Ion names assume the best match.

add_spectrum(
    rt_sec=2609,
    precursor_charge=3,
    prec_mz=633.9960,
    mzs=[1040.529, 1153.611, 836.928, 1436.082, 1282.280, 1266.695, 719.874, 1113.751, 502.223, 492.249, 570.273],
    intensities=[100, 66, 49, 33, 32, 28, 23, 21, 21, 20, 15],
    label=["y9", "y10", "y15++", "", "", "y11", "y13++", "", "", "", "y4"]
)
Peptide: NISFGDLLGDLGKTMYR
How sure: 90%
PTMs: none
Calculated monoisotopic mass: 1898.9560 Da
Precursor mass error: +5.3 ppm
Explained intensity: 69%
Bond coverage: 6 of 16
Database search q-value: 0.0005
Measured neutral mass: 1898.966 Da

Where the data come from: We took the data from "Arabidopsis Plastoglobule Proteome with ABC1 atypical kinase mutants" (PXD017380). The sample was prepared from Arabidopsis thaliana. Experimental condition: strain: Col-0; time: 2.5 weeks growth; medium: soil, 16 hour photoperiod. The proteins were cleaved with trypsin. Source instrument: Q Exactive.